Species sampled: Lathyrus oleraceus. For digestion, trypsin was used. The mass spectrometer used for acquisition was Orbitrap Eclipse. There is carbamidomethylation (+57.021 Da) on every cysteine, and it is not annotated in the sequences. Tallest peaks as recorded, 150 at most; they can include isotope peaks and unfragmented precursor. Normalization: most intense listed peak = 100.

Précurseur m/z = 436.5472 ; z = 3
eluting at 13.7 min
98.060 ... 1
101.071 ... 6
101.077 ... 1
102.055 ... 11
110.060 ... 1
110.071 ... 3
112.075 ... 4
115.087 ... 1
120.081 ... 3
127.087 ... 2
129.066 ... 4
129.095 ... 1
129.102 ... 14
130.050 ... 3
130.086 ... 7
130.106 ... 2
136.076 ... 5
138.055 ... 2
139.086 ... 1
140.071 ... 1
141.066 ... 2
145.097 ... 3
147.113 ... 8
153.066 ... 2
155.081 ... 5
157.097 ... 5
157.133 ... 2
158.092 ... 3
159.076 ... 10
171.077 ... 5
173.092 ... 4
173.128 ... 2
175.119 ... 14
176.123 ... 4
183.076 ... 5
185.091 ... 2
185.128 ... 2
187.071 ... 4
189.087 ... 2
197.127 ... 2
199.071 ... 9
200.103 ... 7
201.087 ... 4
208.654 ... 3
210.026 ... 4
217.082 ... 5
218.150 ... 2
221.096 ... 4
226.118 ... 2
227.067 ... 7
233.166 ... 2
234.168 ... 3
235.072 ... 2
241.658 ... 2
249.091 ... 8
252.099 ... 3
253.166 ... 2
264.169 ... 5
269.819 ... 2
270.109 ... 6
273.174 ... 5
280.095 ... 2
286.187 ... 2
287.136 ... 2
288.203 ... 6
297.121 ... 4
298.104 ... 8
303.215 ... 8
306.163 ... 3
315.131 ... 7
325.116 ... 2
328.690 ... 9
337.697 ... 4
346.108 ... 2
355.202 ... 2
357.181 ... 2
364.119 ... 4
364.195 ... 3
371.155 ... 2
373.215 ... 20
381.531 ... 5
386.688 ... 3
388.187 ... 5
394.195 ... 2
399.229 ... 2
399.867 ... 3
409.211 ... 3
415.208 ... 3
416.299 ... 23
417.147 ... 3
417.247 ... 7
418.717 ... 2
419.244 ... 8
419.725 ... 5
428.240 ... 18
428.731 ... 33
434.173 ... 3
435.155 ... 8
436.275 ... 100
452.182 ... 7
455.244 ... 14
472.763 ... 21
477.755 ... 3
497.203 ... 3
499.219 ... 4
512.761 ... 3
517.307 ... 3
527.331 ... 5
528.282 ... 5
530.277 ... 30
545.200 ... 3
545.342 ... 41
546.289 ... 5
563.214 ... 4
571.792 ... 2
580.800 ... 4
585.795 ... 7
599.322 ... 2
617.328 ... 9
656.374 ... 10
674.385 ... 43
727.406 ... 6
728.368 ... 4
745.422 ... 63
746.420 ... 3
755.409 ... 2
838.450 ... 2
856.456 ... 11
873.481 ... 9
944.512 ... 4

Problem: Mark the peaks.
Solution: y(1) at 147.113, y(2) at 303.215, y(3) at 416.299, y(3)(2+) at 208.654, y(4) at 545.342, y(4)(2+) at 273.174, y(5) at 674.385, y(5)(2+) at 337.697, y(6) at 745.422, y(6)(2+) at 373.215, y(7) at 873.481, y(8) at 944.512, y(8)(2+) at 472.763, y(9)(2+) at 530.277, y(10)(2+) at 580.800, b(2) at 249.091, b(3) at 364.119, b(5) at 563.214, y(1)-H2O at 129.102, y(1)-NH3 at 130.086, y(2)-NH3 at 286.187, y(4)-H2O at 527.331, y(4)-H2O(2+) at 264.169, y(5)-H2O at 656.374, y(5)-H2O(2+) at 328.690, y(6)-H2O at 727.406, y(7)-NH3 at 856.456, y(7)-H2O(2+) at 428.240, y(7)-NH3(2+) at 428.731, y(10)-H2O(2+) at 571.792, b(2)-CH4SO at 185.091, b(3)-H2O at 346.108, b(4)-CH4SO at 371.155, b(4)-H2O at 417.147, b(5)-CH4SO at 499.219, b(5)-H2O at 545.200, a(2) at 221.096, int. DA-CO at 159.076, int. AE-CO at 173.092, int. AE-H2O at 183.076, int. DA at 187.071, int. TD-CO at 189.087, int. TD-H2O at 199.071, int. AQ at 200.103, int. AE at 201.087, int. TD at 217.082, int. DAQ at 315.131, int. EELR at 528.282, imm. Q at 101.071, imm. E at 102.055, y(1)-H2O isotope at 130.106, y(6) isotope at 746.420

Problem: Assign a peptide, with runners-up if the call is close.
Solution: M(ox)TDAQAEELRK
Probability: 99%

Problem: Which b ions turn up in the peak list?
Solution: b2, b3 and b5.

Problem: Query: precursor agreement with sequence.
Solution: The error is +0.8 ppm, given a calculated m/z of 436.5468.

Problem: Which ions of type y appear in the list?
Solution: y1, y2, y3, y4, y5, y6, y7, y8, y9 and y10.

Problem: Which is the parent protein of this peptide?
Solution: Ferrochelatase (KIW84_071082, A0A9D4VIH0, Pisum sativum), residues 186 to 196.